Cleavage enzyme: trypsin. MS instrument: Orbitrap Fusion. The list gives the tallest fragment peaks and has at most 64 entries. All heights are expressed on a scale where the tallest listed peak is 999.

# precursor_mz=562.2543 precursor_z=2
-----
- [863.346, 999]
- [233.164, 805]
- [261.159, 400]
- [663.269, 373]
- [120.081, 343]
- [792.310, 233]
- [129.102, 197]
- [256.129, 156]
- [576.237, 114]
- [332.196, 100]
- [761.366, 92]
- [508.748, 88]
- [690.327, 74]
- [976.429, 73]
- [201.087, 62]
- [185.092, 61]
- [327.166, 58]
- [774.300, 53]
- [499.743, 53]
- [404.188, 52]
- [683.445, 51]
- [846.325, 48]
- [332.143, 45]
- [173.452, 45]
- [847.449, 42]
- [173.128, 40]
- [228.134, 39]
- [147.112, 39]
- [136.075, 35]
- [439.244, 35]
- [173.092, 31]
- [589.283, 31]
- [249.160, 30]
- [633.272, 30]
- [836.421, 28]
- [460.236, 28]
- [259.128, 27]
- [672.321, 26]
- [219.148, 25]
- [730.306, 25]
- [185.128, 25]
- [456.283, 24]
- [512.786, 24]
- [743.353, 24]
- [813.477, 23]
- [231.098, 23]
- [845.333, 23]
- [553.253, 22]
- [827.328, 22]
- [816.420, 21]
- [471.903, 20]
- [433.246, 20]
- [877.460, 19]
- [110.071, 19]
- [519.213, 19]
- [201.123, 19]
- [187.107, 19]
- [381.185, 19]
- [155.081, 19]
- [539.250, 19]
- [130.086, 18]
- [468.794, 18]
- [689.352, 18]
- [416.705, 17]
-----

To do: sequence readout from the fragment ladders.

Precursor m/z 562.2543 at 2+ works out to 1122.494 Da neutral mass.

Here is the y series, read from the C-terminus and starting from water plus a proton (19.018):
y? 404.188: +385.170 = a gap, left open
y? 519.213: +115.025 = D
y? 576.237: +57.024 = G
y? 663.269: +87.032 = S
y? 792.310: +129.041 = E
y? 863.346: +71.036 = A
y? 976.429: +113.083 = L/I
MH+ exceeds the last y ion by 147.07, corresponding to F

b-ion series, N-terminus onward, starting at 1.007 (a proton):
b2 261.159: +260.152 = tentatively F + L/I, order unknown
b3 332.196: +71.037 = A

Reading, N- to C-terminus: FLAESGD<385.170> (unresolved stretches are given as masses). I and L are not distinguished.

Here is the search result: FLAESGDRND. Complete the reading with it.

385.170: RND, 385.171 by calculation
The whole peptide comes to 1122.494 Da, against 1122.494 measured.

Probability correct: 99%
Fragment annotation: 863.346 (y8), 233.164 (a2), 261.159 (b2), 663.269 (y6), 120.081 (imm F), 792.310 (y7), 576.237 (y5), 332.196 (b3), 976.429 (y9), 201.087 (AE internal), 774.300 (y7-18), 404.188 (y3), 846.325 (y8-17), 173.092 (AE-28 internal), 185.128 (LA internal), 845.333 (y8-18), 553.253 (parent-18(2+)), 519.213 (y4)